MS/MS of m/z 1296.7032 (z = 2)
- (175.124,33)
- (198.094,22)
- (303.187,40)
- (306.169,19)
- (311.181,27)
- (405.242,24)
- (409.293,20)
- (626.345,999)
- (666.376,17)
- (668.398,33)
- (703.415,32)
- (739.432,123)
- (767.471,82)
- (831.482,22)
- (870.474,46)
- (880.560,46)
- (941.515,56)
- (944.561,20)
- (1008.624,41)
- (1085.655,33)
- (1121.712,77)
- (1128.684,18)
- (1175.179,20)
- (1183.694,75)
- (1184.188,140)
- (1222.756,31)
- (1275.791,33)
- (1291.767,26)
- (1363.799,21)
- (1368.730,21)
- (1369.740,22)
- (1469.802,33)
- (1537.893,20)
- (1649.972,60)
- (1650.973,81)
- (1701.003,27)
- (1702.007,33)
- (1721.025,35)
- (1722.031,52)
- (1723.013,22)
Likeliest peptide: C(cam)LVKNPEQRATATQLLQHPFIK
Reliability: 55%
Observed mass: 2591.392 Da
Marked peaks: 1368.73 b12, 1369.74 b12 isotope

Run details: The sample under study is from Homo sapiens. Enzyme used for proteolysis: trypsin. MS2 fragmentation method: HCD.